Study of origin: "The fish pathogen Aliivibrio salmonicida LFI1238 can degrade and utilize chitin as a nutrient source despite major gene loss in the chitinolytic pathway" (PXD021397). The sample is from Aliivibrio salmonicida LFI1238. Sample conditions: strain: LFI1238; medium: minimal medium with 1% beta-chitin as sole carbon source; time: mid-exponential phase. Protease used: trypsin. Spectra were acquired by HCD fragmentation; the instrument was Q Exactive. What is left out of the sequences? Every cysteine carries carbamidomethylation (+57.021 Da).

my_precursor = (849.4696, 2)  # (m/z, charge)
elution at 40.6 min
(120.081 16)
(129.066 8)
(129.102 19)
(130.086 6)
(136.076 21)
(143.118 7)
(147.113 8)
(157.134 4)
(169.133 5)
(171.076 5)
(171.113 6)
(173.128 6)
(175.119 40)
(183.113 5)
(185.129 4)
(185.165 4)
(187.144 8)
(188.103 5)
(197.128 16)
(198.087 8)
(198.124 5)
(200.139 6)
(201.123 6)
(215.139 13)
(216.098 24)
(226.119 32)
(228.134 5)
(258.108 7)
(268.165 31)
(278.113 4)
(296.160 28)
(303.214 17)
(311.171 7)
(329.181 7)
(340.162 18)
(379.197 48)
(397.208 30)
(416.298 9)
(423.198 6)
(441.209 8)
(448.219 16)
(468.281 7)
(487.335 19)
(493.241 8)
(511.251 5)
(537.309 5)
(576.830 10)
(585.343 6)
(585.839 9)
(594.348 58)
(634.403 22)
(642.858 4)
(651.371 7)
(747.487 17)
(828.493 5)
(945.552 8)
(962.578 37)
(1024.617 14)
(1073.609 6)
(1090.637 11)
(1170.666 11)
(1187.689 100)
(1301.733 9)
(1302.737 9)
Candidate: [-17.0265]-QAITNPQNTLFAIKR [99%]
PTMs: cyclisation to pyroglutamate on the N-terminus
Chemical formula: C76H124N22O22
Precursor mass error: -0.8 ppm
Cleavages seen: 11 of 14
Species: Aliivibrio salmonicida
Ion assignments: 120.081 (imm. F), 157.134 (int. AI-CO), 175.119 (y1), 185.129 (int. AI), 187.144 (int. IT-CO), 188.103 (int. TN-CO), 197.128 (int. IT-H2O), 198.087 (int. TN-H2O), 198.124 (int. PQ-CO), 215.139 (int. IT), 216.098 (int. TN), 226.119 (int. PQ), 268.165 (a3), 296.160 (b3), 303.214 (y2), 311.171 (int. ITN-H2O), 329.181 (int. ITN), 340.162 (int. NPQ), 379.197 (b4-H2O), 397.208 (b4), 416.298 (y3), 441.209 (int. TNPQ), 487.335 (y4), 493.241 (b5-H2O), 511.251 (b5), 537.309 (y9-NH3++), 585.343 (y10-H2O++), 585.839 (y10-NH3++), 594.348 (y10++), 634.403 (y5), 642.858 (y11-NH3++), 651.371 (y11++), 747.487 (y6), 945.552 (y8-NH3), 962.578 (y8), 1073.609 (y9-NH3), 1090.637 (y9), 1170.666 (y10-NH3), 1187.689 (y10), 1301.733 (y11), 1302.737 (y11 iso1)